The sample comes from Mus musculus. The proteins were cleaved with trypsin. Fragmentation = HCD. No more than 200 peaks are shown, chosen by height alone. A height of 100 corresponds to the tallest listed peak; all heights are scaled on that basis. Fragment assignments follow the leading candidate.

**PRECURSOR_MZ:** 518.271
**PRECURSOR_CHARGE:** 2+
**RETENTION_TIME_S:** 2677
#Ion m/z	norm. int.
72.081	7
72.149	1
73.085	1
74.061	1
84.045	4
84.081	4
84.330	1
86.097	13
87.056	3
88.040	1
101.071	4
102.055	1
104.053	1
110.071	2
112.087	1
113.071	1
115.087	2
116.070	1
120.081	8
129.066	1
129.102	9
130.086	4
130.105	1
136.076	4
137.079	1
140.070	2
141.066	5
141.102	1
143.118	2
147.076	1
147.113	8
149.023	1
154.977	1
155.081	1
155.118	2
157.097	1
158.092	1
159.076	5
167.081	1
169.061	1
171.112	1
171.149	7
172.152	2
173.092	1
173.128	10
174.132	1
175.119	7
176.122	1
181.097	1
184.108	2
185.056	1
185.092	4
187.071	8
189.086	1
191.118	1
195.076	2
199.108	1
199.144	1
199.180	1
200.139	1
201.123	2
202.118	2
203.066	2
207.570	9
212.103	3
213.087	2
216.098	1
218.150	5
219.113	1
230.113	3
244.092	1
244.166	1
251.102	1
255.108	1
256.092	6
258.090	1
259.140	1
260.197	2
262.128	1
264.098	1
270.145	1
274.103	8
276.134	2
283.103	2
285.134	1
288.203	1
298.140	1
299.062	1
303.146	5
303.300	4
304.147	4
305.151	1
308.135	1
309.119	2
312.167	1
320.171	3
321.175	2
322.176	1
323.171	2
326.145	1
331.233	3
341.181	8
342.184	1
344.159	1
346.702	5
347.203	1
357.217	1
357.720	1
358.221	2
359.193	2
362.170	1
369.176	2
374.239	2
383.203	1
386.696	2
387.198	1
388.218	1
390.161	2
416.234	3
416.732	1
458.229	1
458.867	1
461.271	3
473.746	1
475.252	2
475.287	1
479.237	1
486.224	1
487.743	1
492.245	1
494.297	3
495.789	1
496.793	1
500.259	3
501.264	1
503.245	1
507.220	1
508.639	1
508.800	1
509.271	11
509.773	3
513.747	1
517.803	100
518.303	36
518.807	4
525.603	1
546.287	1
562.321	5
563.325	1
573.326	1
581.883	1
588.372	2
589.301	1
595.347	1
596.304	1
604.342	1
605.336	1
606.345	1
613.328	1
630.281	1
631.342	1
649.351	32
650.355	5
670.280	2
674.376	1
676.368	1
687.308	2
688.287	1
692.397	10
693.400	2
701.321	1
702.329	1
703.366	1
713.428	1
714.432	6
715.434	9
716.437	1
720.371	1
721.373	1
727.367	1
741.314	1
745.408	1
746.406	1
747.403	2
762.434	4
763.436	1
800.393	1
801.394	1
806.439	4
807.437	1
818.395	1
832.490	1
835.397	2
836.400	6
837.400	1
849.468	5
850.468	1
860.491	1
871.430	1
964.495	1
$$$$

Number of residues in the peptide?
10 residues in total.

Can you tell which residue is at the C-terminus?
K, that is, lysine.

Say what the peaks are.
imm T 74.061 | imm K-NH3 84.081 | imm L/I 86.097 | imm N 87.056 | imm D 88.040 | y1-H2O 129.102 | y1-NH3 130.086 | y1-H2O 13C 130.105 | y1 147.113 | a2 159.076 | b2-H2O 169.061 | b2 187.071 | b3-H2O 256.092 | y2 260.197 | b3 274.103 | y3-NH3 357.217 | b4-H2O 369.176 | y3 374.239 | int. STSN 390.161 | y8-H2O++ 416.234 | y8-H2O++ 13C 416.732 | y4 461.271 | y9-H2O++ 473.746 | y5 562.321 | y5 13C 563.325 | y6-H2O 631.342 | y6 649.351 | y6 13C 650.355 | y7-NH3 745.408 | y7 762.434 | y7 13C 763.436 | y8 849.468 | y8 13C 850.468 | y9 964.495

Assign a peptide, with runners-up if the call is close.
ADSISTSNIK [99%]

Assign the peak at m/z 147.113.
At m/z 147.113: y1, corresponding to the last residue (K), charge 1+.